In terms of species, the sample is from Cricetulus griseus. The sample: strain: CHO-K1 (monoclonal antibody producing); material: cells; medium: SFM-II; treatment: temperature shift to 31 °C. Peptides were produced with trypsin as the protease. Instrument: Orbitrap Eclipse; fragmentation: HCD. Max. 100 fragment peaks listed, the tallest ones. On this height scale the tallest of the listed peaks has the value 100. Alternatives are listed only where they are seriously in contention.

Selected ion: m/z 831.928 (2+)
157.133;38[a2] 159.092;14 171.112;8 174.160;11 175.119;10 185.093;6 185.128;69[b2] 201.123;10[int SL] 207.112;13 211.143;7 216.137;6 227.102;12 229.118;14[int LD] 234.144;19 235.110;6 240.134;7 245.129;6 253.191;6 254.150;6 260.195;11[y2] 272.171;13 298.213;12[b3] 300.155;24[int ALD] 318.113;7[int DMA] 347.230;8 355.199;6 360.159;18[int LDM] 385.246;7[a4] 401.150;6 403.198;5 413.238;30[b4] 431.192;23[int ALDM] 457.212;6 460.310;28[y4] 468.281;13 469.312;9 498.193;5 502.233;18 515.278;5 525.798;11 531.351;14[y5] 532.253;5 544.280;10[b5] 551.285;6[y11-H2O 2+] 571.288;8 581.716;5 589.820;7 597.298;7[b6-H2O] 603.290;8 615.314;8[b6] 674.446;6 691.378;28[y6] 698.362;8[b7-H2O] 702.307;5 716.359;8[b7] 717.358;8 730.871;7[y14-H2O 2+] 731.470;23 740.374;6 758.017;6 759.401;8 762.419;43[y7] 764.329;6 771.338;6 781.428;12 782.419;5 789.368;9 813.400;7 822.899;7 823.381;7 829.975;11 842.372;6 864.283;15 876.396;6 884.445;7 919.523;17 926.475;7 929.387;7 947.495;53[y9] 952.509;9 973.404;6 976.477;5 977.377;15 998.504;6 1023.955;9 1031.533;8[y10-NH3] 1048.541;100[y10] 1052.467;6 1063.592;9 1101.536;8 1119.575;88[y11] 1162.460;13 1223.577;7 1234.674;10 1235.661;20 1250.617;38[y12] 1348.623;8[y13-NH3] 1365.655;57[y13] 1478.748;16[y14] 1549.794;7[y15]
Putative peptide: LALDMATNAAC[Carbamidomethyl]ASLLK [almost certain, 99%]
PTMs: carbamidomethylation on C11; Chemical formula: C70H123N19O23S2; Calculated monoisotopic mass: 1661.8481 Da; Explained intensity: 58%; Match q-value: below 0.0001; Source protein: Osteoclast-stimulating factor 1 (Ostf1, G3ICW1); Protein's organism: Cricetulus griseus; Neutral mass: 1661.841 Da; Order not shown by the fragments: N8-A9, S13-L14, L15-K16